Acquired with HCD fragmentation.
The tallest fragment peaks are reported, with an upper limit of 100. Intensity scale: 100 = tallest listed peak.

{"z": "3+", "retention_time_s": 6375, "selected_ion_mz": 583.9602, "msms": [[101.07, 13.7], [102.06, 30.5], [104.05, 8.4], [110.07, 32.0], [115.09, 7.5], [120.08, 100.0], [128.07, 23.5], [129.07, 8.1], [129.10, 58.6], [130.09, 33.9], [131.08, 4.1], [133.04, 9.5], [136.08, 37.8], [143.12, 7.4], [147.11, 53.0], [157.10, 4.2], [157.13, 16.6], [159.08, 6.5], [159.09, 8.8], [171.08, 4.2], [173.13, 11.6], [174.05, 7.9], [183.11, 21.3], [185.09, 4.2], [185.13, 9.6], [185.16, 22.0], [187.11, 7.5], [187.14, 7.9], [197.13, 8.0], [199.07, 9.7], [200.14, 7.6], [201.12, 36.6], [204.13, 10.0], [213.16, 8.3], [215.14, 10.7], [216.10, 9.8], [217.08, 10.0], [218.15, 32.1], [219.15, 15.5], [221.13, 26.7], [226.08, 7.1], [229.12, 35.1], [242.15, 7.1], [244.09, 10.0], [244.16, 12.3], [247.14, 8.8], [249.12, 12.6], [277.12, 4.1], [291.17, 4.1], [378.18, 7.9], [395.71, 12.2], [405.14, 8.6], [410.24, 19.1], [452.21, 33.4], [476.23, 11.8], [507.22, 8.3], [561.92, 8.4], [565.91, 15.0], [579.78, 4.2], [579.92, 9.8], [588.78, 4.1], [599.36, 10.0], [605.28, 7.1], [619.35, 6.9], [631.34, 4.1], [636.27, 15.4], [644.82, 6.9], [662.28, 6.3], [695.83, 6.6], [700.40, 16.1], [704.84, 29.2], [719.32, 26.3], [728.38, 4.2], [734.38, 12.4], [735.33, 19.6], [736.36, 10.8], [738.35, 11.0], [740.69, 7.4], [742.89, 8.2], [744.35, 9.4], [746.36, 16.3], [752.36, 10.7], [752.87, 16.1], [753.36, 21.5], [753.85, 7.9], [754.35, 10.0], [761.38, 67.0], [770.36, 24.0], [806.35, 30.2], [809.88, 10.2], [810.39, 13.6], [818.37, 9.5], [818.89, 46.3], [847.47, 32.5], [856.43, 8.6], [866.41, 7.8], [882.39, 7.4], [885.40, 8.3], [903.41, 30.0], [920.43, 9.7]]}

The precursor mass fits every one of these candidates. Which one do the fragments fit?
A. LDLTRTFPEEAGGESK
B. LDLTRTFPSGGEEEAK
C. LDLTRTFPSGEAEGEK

Select B (LDLTRTFPSGGEEEAK). Ion types: b and y; matched: 11 for A, 15 for B and 13 for C.

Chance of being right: 99%
Matched peaks:
y1 +K	147.11
y2 +A	218.15
y4 +EE	476.23
y5 +E	605.28
y7 +GG	719.32
y8 +S	806.35
y9 +P	903.41
y9^2	452.21
y13^2	704.84
y14^2 +L	761.38
y15^2 +D	818.89
b2 +LD	229.12
b5 +LTR	599.36
b6 +T	700.40
b7 +F	847.47
y1-H2O	129.10
y1-NH3	130.09
y2-H2O	200.14
y13-H2O^2	695.83
y14-NH3^2	752.87
y15-H2O^2	809.88
y15-NH3^2	810.39
a2	201.12
PS-CO internal	157.10
PS internal	185.09
LT-CO internal	187.14
LT-H2O internal	197.13
LT internal	215.14
TF-CO internal	221.13
GGE-H2O internal	226.08
GGE internal	244.09
TF internal	249.12
imm E	102.06
imm F	120.08
y14-NH3^2 13C	753.36